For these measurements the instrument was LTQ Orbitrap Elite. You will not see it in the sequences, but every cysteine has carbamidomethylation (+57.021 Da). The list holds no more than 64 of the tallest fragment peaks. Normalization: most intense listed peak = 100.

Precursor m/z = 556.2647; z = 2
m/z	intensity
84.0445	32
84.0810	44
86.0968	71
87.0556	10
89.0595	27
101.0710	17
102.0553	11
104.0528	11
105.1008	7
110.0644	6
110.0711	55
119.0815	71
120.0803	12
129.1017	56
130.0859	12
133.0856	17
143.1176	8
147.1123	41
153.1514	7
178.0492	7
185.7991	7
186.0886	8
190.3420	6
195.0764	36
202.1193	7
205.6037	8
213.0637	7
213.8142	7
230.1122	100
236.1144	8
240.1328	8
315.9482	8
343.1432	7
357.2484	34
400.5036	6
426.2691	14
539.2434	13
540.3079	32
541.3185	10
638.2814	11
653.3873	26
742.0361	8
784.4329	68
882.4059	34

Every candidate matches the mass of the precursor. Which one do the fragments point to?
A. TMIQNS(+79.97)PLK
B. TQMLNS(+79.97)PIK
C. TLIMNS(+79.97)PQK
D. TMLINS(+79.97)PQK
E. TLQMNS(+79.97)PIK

Option: B; peptide: TQMLNS(+79.97)PIK. Ion types: b and y; matched: 3 for A, 5 for B, 2 for C, 2 for D and 3 for E.

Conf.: 99%
Matched peaks: 84.0445 is immonium Q-NH3 | 84.0810 is immonium K-NH3 | 86.0968 is immonium L/I | 87.0556 is immonium N | 101.0710 is immonium Q | 104.0528 is immonium M | 129.1017 is y1-H2O+ | 130.0859 is y1-NH3+ | 147.1123 is y1+ | 202.1193 is a2+ | 230.1122 is b2+ | 343.1432 is b3-H2O+ | 357.2484 is y3+ | 426.2691 is y4-H3PO4+ | 540.3079 is y5-H3PO4+ | 541.3185 is y5-H3PO4+ isotope | 638.2814 is y5+ | 653.3873 is y6-H3PO4+ | 784.4329 is y7-H3PO4+ | 882.4059 is y7+